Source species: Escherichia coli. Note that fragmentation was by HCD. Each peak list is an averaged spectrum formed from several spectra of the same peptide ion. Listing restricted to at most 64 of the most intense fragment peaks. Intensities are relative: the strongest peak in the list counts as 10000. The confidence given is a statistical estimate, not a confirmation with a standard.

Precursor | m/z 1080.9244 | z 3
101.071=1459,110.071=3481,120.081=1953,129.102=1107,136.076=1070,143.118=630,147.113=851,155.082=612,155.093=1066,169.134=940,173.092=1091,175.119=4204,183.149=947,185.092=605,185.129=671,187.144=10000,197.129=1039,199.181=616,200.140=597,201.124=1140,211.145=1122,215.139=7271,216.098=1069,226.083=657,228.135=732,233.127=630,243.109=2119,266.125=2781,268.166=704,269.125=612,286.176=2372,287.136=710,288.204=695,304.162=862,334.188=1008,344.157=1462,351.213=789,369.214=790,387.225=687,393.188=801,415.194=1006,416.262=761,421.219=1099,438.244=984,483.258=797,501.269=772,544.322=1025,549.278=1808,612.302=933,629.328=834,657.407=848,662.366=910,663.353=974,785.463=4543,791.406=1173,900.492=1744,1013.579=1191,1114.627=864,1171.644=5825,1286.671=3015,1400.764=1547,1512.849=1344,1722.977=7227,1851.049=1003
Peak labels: 175.119 [y1], 288.204 [y2], 416.262 [y3], 544.322 [y4], 657.407 [y5], 785.463 [y6], 900.492 [y7], 1013.579 [y8], 1114.627 [y9], 1171.644 [y10], 1286.671 [y11], 1512.849 [y13], 1722.977 [y15], 1851.049 [y16], 215.139 [b2], 286.176 [b3], 387.225 [b4], 501.269 [b5], 629.328 [b6], 197.129 [b2-H2O], 268.166 [b3-H2O], 369.214 [b4-H2O], 483.258 [b5-H2O], 612.302 [b6-NH3], 187.144 [a2], 155.082 [AT-H2O internal], 173.092 [AT internal], 183.149 [PL-CO internal], 185.092 [SP internal], 185.129 [LA internal], 200.140 [QV-CO internal], 201.124 [IS internal], 211.145 [PL internal], 216.098 [TN internal], 228.135 [QV internal], 243.109 [NQ internal], 266.125 [HQ internal], 269.125 [ATN-H2O internal], 287.136 [ATN internal], 334.188 [PVH internal], 344.157 [TNQ internal], 415.194 [ATNQ internal], 421.219 [SPVH internal], 101.071 [immonium Q], 110.071 [immonium H]
Candidate: TLATNQVEISPVHQPLLLDGTLDQLQQLR, 0.99
Molecular formula: C142H238N40O46; Monoisotopic mass: 3239.7514 Da; Taxon: Escherichia coli